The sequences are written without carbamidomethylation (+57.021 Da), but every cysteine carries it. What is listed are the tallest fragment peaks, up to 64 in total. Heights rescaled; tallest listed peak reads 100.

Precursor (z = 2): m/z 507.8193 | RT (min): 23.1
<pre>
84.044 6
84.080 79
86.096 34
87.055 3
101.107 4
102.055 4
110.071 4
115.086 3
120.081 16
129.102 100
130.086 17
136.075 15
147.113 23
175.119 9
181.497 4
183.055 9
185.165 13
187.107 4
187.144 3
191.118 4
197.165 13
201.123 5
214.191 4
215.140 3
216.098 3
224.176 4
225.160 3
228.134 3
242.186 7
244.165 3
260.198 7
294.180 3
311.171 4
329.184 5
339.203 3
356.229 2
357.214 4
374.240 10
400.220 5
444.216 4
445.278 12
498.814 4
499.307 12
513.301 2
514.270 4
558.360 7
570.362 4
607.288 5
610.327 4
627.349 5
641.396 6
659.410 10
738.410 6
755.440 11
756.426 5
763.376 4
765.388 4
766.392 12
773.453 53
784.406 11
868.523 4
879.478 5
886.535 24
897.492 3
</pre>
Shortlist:
#1 KINTLANLK - 99%
Formula: C45H83N13O13
Theoretical neutral mass: 1013.6233 Da
Precursor error: +0.7 ppm
Matched intensity: 73%
Source protein: CobW C-terminal domain-containing protein (KIW84_066388, A0A9D5A8J3)
Location: 269-277
Measured neutral mass: 1013.624 Da
Residues the ladder does not order: none
Explained peaks:
K-NH3 immonium	84.080
L/I immonium	86.096
N immonium	87.055
a1	101.107
y1-H2O	129.102
y1-NH3	130.086
y1	147.113
internal TL-CO	187.144
a2	214.191
internal TL	215.140
internal NT	216.098
b2-H2O	224.176
b2-NH3	225.160
internal IN	228.134
b2	242.186
y2	260.198
internal INT-H2O	311.171
internal INT	329.184
b3-NH3	339.203
b3	356.229
y3-NH3	357.214
y3	374.240
internal NTLA	400.220
y4	445.278
p-H2O++	498.814
p-NH3++	499.307
y5	558.360
b5	570.362
b6	641.396
y6	659.410
b7-NH3	738.410
b7	755.440
y7-NH3	756.426
y7	773.453
b8	868.523
y8	886.535

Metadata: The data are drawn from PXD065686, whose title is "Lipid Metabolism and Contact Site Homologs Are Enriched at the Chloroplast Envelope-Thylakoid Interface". The sample material stems from Lathyrus oleraceus. Recorded for this sample: material: chloroplast membrane fraction; extract: sucrose gradient membrane fraction, in-gel tryptic digest. Digestion: trypsin. The peptides were measured on Orbitrap Eclipse.